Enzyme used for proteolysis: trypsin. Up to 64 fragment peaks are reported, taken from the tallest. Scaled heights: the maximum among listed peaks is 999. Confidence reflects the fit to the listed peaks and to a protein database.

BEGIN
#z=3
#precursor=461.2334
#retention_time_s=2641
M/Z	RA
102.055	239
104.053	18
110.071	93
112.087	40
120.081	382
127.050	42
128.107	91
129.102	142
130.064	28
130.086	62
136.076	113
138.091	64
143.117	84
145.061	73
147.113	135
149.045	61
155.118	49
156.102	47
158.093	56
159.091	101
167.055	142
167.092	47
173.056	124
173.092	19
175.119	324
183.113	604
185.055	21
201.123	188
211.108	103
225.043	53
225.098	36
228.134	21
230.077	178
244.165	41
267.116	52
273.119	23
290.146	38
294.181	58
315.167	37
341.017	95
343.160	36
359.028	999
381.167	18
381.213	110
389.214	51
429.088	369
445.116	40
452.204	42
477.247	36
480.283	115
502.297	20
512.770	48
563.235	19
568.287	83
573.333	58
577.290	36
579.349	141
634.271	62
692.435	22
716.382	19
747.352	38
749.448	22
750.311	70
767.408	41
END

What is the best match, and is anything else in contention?
EVEAWH[+57.0215]ALVDR
Confidence: fairly high, 90%

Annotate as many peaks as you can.
175.119 is y1, 290.146 is y2, 389.214 is y3, 502.297 is y4, 573.333 is y5, 767.408 is y6, 477.247 is y7^2+, 512.770 is y8^2+, 577.290 is y9^2+, 158.093 is y1-NH3, 273.119 is y2-NH3, 568.287 is y9-H2O^2+, 211.108 is b2-H2O, 102.055 is a1, 201.123 is a2, 452.204 is int. AWH[+57.0215], 110.071 is imm(H), 112.087 is imm(R-NH3), 159.091 is imm(W)

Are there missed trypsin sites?
None.

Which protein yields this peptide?
Small ribosomal subunit protein bS6 (rpsF, P56013, Helicobacter pylori), residues 98 to 108.